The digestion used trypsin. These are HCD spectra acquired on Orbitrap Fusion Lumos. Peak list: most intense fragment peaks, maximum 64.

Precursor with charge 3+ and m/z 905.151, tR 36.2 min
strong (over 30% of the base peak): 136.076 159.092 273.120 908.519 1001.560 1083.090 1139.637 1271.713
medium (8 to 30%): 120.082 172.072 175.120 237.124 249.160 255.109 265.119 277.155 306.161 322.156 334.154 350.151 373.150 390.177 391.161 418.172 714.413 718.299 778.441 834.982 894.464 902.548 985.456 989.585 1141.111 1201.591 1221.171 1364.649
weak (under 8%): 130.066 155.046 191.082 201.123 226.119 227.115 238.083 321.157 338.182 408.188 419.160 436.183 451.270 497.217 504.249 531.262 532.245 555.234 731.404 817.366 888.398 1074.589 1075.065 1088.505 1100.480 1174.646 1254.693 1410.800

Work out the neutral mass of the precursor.
The neutral mass is 2712.431 Da, from (m/z − 1.00728) × 3.

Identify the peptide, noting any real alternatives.
GNTYLYWFLQRPGQSPQLLIYR (high, 99%)

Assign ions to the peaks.
y1 175.120; y2 338.182; y3 451.270; y7 902.548; y8 989.585; y11 1271.713; y12²⁺ 714.413; y13²⁺ 778.441; y14²⁺ 834.982; y15²⁺ 908.519; y16²⁺ 1001.560; y17²⁺ 1083.090; y18²⁺ 1139.637; y19²⁺ 1221.171; b2 172.072; b3 273.120; b4 436.183; y2-NH3 321.157; y11-NH3 1254.693; y12-NH3 1410.800; y17-NH3²⁺ 1074.589; b2-NH3 155.046; b3-H2O 255.109; b4-H2O 418.172; b4-NH3 419.160; b5-H2O 531.262; b5-NH3 532.245; a4 408.188; int(PQ) 226.119; int(TY-CO) 237.124; int(YL-CO) 249.160; int(TY) 265.119; int(YL) 277.155; int(WF-CO) 306.161; int(YW-CO) 322.156; int(WF) 334.154; int(YW) 350.151; int(YWF) 497.217; immonium F 120.082; immonium Y 136.076; immonium W 159.092

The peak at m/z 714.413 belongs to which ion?
At m/z 714.413: y12²⁺, corresponding to the last 12 residues (RPGQSPQLLIYR), charge 2+.

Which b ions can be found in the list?
b2, b3 and b4.

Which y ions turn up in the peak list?
y1, y2, y3, y7, y8, y11, y12, y13, y14, y15, y16, y17, y18 and y19.

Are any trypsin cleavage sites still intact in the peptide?
No missed cleavages.